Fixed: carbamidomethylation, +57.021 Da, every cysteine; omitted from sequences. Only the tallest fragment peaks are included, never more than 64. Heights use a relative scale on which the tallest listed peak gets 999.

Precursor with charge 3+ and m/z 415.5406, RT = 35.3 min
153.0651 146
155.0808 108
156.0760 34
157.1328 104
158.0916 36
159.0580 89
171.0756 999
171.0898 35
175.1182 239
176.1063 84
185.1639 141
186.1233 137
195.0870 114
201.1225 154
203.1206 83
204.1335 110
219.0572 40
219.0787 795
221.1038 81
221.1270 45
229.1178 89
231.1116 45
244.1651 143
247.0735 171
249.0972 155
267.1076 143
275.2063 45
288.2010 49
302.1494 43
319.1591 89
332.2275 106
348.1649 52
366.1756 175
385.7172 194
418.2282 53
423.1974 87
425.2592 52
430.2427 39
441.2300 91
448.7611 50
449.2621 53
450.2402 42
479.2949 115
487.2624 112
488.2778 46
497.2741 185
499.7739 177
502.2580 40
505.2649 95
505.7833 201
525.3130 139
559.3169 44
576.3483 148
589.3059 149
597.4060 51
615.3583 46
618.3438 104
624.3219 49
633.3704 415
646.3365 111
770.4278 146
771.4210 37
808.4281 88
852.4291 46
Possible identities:
1) DMVEHGPFGKK - 99%
Mods: none | Intensity explained: 36% | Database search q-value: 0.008 | Residues the ladder does not order: D1-M2
Fragment assignments:
* 275.2063 = y2
* 332.2275 = y3
* 479.2949 = y4
* 576.3483 = y5
* 633.3704 = y6
* 770.4278 = y7
* 385.7172 = y7^2
* 450.2402 = y8^2
* 499.7739 = y9^2
* 247.0735 = b2
* 559.3169 = y5-NH3
* 441.2300 = y8-H2O^2
* 219.0787 = a2
* 302.1494 = GPF internal
* 348.1649 = VEH-H2O internal
* 366.1756 = VEH internal
* 423.1974 = VEHG internal
* 430.2427 = PFGK internal

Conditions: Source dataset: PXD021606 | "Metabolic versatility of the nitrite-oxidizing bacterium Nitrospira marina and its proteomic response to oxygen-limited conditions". The sample under study is from Nitrospira marina Nb-295. Experimental condition: strain: Nb-295; material: cells. Proteins were subjected to digestion with trypsin. MS/MS acquired on Q Exactive.